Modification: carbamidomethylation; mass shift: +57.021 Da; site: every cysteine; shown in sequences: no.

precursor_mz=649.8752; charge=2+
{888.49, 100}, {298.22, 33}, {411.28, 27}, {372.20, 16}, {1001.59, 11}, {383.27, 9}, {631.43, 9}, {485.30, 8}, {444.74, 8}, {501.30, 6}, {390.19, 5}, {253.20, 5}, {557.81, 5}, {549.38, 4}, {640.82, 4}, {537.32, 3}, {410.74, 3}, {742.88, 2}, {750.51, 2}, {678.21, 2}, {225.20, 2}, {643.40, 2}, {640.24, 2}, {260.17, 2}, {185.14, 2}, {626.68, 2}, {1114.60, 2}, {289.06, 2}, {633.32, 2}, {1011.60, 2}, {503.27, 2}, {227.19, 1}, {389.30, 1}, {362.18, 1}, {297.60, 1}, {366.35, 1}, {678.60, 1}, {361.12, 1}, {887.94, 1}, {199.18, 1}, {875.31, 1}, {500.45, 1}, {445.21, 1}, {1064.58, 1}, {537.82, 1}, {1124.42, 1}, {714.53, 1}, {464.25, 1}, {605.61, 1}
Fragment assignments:
b3: 298.22
y3-17: 372.20
a4: 383.27
b4: 411.28
y7(2+): 444.74
y8(2+): 501.30
y4: 549.38
y9(2+): 557.81
p-18(2+): 640.82
y7: 888.49
y8: 1001.59
ID: ALLLPLECTIR
Reliability: secure
Mods: only the fixed ones
Monoisotopic mass: 1297.7428 Da
Explained intensity: 73%
Source protein: Uncharacterized protein (AB1Y20_004969, A0AB34J568)
Location: 352-362

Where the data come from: The sample was prepared from Prymnesium parvum. Enzymatic digestion was performed using trypsin. Instrument and fragmentation method: Orbitrap Fusion, CID. Fragment tolerance: 0.5 m/z.